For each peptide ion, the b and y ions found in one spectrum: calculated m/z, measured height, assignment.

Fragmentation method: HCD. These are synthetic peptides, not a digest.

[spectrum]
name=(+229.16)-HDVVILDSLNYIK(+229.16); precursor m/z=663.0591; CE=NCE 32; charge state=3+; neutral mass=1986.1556
|mz|Abund|assignment|
|:---|:---|:---|
|291.166|12|b(3)++|
|340.700|36|b(4)++|
|367.229|4|b(1)|
|376.276|98|y(1)|
|397.242|45|b(5)++|
|453.784|13|b(6)++|
|482.256|12|b(2)|
|489.360|100|y(2)|
|511.298|38|b(7)++|
|541.308|1|y(7)++|
|554.814|31|b(8)++|
|581.324|31|b(3)|
|611.356|1|b(9)++|
|652.423|54|y(3)|
|668.377|7|b(10)++|
|680.393|95|b(4)|
|749.909|15|b(11)++|
|766.466|72|y(4)|
|793.477|74|b(5)|
|879.550|8|y(5)|
|906.561|19|b(6)|
|966.582|7|y(6)|
|1021.588|16|b(7)|
|1081.609|9|y(7)|
|1108.620|11|b(8)|
|1194.693|3|y(8)|
|1221.704|2|b(9)|
|1335.747|3|b(10)|

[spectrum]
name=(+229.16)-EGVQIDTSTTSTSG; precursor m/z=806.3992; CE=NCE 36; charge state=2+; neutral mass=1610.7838
|mz|Abund|assignment|
|:---|:---|:---|
|163.071|12|y(2)|
|264.119|7|y(3)|
|359.213|8|b(1)|
|416.234|9|b(2)|
|515.303|42|b(3)|
|643.361|100|b(4)|
|756.445|42|b(5)|
|871.472|69|b(6)|
|972.520|24|b(7)|
|1059.552|19|b(8)|
|1160.600|7|b(9)|
|1261.647|3|b(10)|
|1348.679|1|b(11)|

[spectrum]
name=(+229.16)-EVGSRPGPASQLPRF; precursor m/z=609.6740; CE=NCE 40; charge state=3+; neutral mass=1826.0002
|mz|Abund|assignment|
|:---|:---|:---|
|166.086|7|y(1)|
|322.187|3|y(2)|
|359.213|46|b(1)|
|379.722|51|b(5)++|
|419.240|31|y(3)|
|428.248|1|b(6)++|
|456.759|16|b(7)++|
|458.281|29|b(2)|
|486.767|2|y(9)++|
|505.285|2|b(8)++|
|515.303|33|b(3)|
|532.324|14|y(4)|
|535.293|14|y(10)++|
|540.804|16|b(9)++|
|584.320|31|b(10)++|
|602.335|25|b(4)|
|613.344|2|y(11)++|
|648.349|100|b(11)++|
|656.860|2|y(12)++|
|660.383|7|y(5)|
|685.370|8|y(13)++|
|704.891|34|b(12)++|
|734.905|25|y(14)++|
|747.415|31|y(6)|
|753.417|10|b(13)++|
|758.436|3|b(5)|
|818.452|18|y(7)|
|915.505|21|y(8)|
|972.526|18|y(9)|
|1069.579|46|y(10)|
|1225.680|4|y(11)|
|1295.691|3|b(11)|